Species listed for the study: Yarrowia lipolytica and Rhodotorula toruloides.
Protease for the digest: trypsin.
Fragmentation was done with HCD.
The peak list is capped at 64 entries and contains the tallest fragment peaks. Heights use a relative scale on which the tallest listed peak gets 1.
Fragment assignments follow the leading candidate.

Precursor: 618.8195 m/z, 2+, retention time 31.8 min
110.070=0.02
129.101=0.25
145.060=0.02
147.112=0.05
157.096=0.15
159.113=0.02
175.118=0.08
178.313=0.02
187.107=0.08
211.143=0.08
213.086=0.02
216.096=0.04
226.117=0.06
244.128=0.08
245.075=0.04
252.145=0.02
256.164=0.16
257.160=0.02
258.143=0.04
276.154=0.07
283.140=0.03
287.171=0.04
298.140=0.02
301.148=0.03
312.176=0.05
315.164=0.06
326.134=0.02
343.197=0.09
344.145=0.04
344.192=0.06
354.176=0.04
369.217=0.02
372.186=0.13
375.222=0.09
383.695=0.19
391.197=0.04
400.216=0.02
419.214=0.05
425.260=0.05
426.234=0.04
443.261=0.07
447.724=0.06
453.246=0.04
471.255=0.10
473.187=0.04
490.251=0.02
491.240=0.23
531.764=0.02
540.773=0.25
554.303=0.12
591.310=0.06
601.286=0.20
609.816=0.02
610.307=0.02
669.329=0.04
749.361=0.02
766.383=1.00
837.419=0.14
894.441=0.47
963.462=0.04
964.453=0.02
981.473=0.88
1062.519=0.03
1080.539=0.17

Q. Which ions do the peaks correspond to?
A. y1 +R 175.118, y2 +H 312.176, y3 +L 425.260, y4 +E 554.303, y5 +D 669.329, y6 +P 766.383, y6^2+ 383.695, y7 +A 837.419, y7^2+ 419.214, y8 +G 894.441, y8^2+ 447.724, y9 +S 981.473, y9^2+ 491.240, y10 +V 1080.539, y10^2+ 540.773, b2 +GV 157.096, b3 +V 256.164, b4 +S 343.197, b5 +G 400.216, b6 +A 471.255, b11 1062.519, b11^2+ 531.764, y6-NH3 749.361, y9-H2O 963.462, y9-NH3 964.453, b6-H2O 453.246, a2 129.101, a6 443.261, precursor-H2O^2+ 609.816, precursor-NH3^2+ 610.307, internal SG 145.060, internal VS-CO 159.113, internal VS 187.107, internal PD 213.086, internal SGA 216.096, internal GAP 226.117, internal VSG 244.128, internal DE 245.075, internal VSGA 315.164, Imm-H 110.070

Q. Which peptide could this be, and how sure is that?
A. GVVSGAPDELHR
Estimated confidence: confident
Could also be: none found

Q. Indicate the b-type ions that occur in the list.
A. b2, b3, b4, b5, b6 and b11.

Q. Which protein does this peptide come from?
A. NADH dehydrogenase [ubiquinone] iron-sulfur protein 4, mitochondrial (Rt10032_c10g4324, A0A511KIU8, Rhodotorula toruloides), residues 52 to 63; it is shared, with other genes numbering 2.